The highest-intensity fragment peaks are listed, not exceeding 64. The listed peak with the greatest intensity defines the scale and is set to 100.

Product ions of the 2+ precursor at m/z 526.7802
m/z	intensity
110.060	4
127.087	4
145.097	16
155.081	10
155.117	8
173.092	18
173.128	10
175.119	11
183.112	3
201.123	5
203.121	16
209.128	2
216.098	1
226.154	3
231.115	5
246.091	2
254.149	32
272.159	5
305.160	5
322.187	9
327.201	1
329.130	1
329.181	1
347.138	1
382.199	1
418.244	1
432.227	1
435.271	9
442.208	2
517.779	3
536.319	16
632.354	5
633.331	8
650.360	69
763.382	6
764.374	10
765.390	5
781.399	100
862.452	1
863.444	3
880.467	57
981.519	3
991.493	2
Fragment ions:
ion	m/z
y1 +R	175.119
y2 +F	322.187
y3 +L	435.271
y4 +T	536.319
y5 +N	650.360
y6 +M	781.399
y7 +V	880.467
y8 +T	981.519
b2 +AT	173.092
b3 +V	272.159
y2-NH3	305.160
y3-NH3	418.244
y5-H2O	632.354
y5-NH3	633.331
y6-NH3	764.374
y6-H2O²⁺	382.199
y7-H2O	862.452
y7-NH3	863.444
y7-NH3²⁺	432.227
b2-H2O	155.081
b3-H2O	254.149
a2	145.097
precursor-H2O²⁺	517.779
TV-CO internal	173.128
TV-H2O internal	183.112
TV internal	201.123
VM-CO internal	203.121
NT internal	216.098
VM internal	231.115
MN internal	246.091
MNT-H2O internal	329.130
NTL internal	329.181
MNT internal	347.138
Best match: ATVMNTLFR
Chance of being right: 99%
Mods: none | Chemical formula: C46H77N13O13S | Intensity explained: 92% | Bond coverage: 8 of 8 | From protein: Activating signal cointegrator 1 complex subunit 1 (ASCC1, Q8N9N2) | Residues the ladder does not order: none

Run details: The sample was obtained from Homo sapiens. The fragmentation method was HCD.